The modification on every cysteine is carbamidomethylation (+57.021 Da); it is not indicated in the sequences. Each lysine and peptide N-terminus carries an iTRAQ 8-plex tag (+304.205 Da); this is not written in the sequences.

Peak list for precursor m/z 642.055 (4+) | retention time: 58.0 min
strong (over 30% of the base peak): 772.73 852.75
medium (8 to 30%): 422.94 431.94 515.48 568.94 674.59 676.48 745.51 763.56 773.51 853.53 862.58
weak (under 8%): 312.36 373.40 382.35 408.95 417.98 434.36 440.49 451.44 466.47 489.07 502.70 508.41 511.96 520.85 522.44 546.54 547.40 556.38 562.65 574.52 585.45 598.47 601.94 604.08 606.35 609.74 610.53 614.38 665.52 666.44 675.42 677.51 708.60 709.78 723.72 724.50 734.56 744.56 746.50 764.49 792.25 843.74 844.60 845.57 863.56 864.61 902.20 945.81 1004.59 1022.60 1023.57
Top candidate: ELESVCPVEAGPGTCTFDHR (0.99)
Mods: only the fixed ones; Chemical formula: C101[13C]7H169N30[15N]O37S2; Calculated mass: 2564.1942 Da; Backbone bonds with an ion: 7 of 19; Neutral mass: 2564.191 Da
Peak identities:
mz,ion
312.36,y2
431.94,b5++
434.36,b1
515.48,y14+++
547.40,b2
568.94,y15+++
674.59,y12++ or b9++
676.48,b3
677.51,b3 M+1
745.51,b4-H2O
746.50,b4-H2O M+1
763.56,b4 or y14-H2O++
772.73,y14++
844.60,b5-H2O
845.57,b5-H2O M+1
852.75,y15++
862.58,b5
863.56,b5 M+1
902.20,y16++
1004.59,b6-H2O
1022.60,b6
1023.57,b6 M+1

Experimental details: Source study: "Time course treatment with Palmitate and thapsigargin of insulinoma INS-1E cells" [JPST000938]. Source organism: Rattus rattus. Sample details: material: INS-1E insulinoma cells; strain: INS-1E. The proteins were cleaved with trypsin. Acquisition details: instrument LTQ Orbitrap Velos, fragmentation CID. Fragment m/z values are accurate only to about 0.5.